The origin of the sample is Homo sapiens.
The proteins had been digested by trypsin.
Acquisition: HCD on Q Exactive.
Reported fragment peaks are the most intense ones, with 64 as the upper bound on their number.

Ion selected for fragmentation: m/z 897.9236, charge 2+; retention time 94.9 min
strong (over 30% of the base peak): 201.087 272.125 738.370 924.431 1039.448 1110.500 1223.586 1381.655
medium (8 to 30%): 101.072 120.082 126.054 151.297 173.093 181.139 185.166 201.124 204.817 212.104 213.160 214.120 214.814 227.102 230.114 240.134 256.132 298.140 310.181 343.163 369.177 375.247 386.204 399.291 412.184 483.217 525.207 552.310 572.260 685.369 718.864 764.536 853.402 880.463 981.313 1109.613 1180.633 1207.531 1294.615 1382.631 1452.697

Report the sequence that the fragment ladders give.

Since the precursor at m/z 897.9236 has charge 2+, its neutral mass is 1793.833 Da.

y ions in order from the C-terminus, measured from water plus a proton (19.018):
y1 181.139: +162.121 = R(+6.02)
y2 310.181: +129.042 = E
y4 552.310: +242.129 = a mass that would fit E + L/I, or K + N
y ion 738.370: +186.060 = a mass that would fit W, or A + D, or E + G
y ion 853.402: +115.032 = D
y ion 924.431: +71.029 = A
y ion 1039.448: +115.017 = D
y ion 1110.500: +71.052 = A
y ion 1223.586: +113.086 = L/I
y ion 1294.615: +71.029 = A
y ion 1381.655: +87.040 = S
y ion 1452.697: +71.042 = A
From the final y ion to the whole peptide (MH+): 342.14 = residues not identified by this step

b ions in order from the N-terminus, measured from a proton (1.007):
b2 201.087: +200.080 = a mass that would fit A + E, or C + P
b3 272.125: +71.038 = A
b4 343.163: +71.038 = A
b ion 572.260: +229.097 = a mass that would fit Q + T

Partial sequence: [200.080]AAASALADAD[186.060][242.129]ER[Label:13C(6)]. Read L as L or I.

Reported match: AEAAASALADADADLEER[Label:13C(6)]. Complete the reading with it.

The gap of 200.080 is AE, calculated 200.080.
The gap of 186.060 is AD, calculated 186.064.
The gap of 242.129 is LE, calculated 242.127.
Calculated mass 1793.837 Da; observed 1793.833 Da.

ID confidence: 99%
Fragment ions: y1 (181.139), y2 (310.181), y4 (552.310), y6 (738.370), y7 (853.402), y8 (924.431), y9 (1039.448), y10 (1110.500), y11 (1223.586), y12 (1294.615), y13 (1381.655), y14 (1452.697), b2 (201.087), b3 (272.125), b4 (343.163), b7 (572.260), b6-H2O (483.217), a2 (173.093), internal AAS-H2O (212.104), internal AAA (214.120), internal AAS (230.114)